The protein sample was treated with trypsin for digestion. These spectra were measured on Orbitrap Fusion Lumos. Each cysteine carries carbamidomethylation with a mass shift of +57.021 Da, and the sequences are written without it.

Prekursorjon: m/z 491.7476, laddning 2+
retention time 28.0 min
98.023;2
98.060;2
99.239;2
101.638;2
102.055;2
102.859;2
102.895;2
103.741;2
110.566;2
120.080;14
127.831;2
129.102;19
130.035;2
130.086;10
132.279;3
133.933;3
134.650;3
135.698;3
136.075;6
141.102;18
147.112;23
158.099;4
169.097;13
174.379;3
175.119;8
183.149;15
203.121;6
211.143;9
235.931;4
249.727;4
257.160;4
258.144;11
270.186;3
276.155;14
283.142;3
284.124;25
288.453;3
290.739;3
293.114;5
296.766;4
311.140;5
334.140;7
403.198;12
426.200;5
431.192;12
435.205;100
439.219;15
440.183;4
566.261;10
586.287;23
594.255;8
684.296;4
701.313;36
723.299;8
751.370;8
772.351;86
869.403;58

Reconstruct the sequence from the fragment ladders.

In neutral form, the 2+ precursor at m/z 491.7476 has a mass of 981.481 Da.

Take water plus a proton (19.018) as the start and read the y series from the C-terminus:
y1 147.112: +128.094 = K
y2 276.155: +129.043 = E
y3 439.219: +163.064 = Y
y4 586.287: +147.068 = F
y5 701.313: +115.026 = D
y6 772.351: +71.038 = A
y7 869.403: +97.052 = P
From: last y ion; to: whole peptide (MH+); difference: 113.08 = L/I

The peptide in the match is LPADFYEK, at 981.481 Da by calculation. The steps do not tell L from I, so the letters chosen there are not shown by the ladders.

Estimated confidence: confident
Fragment assignments:
y7++: 435.205
y6: 772.351
y7: 869.403
y5: 701.313
PAD internal: 284.124
y1: 147.112
y4: 586.287
y1-H2O: 129.102
PA-CO internal: 141.102
a2: 183.149
y3: 439.219
imm F: 120.080
y2: 276.155
PA internal: 169.097
PADF internal: 431.192
y2-H2O: 258.144
y1-NH3: 130.086
b2: 211.143
PADFYE internal: 723.299
PADFY internal: 594.255
ADF internal: 334.140
imm Y: 136.075
y7-H2O++: 426.200
YE internal: 293.114
FY internal: 311.140
FYE internal: 440.183
FY-CO internal: 283.142
imm E: 102.055